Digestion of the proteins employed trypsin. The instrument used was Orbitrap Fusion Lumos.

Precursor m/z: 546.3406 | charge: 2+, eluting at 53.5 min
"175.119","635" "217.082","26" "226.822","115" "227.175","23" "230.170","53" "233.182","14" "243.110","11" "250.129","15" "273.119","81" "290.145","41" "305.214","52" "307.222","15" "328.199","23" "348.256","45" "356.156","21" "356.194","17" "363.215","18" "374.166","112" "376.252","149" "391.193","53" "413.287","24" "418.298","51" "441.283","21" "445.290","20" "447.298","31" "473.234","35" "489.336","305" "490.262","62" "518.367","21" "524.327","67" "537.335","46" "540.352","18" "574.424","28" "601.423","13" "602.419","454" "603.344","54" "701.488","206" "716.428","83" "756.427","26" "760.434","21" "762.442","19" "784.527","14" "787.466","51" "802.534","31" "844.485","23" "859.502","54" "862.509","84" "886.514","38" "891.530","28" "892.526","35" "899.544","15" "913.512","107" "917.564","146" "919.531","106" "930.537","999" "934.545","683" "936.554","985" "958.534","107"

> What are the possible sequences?
1. (tmtpro)-ALIVTDR [0.99]

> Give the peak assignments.
175.12 is y1; 273.12 is y2-NH3; 290.15 is y2; 305.21 is whole tag; 348.26 is a1; 374.17 is y3-NH3; 376.25 is b1; 391.19 is y3; 473.23 is y4-NH3; 489.34 is b2; 490.26 is y4; 537.34 is parent-H2O^2; 574.42 is a3; 602.42 is b3; 603.34 is y5; 701.49 is b4; 716.43 is y6; 784.53 is b5-H2O; 802.53 is b5; 899.54 is b6-H2O; 917.56 is b6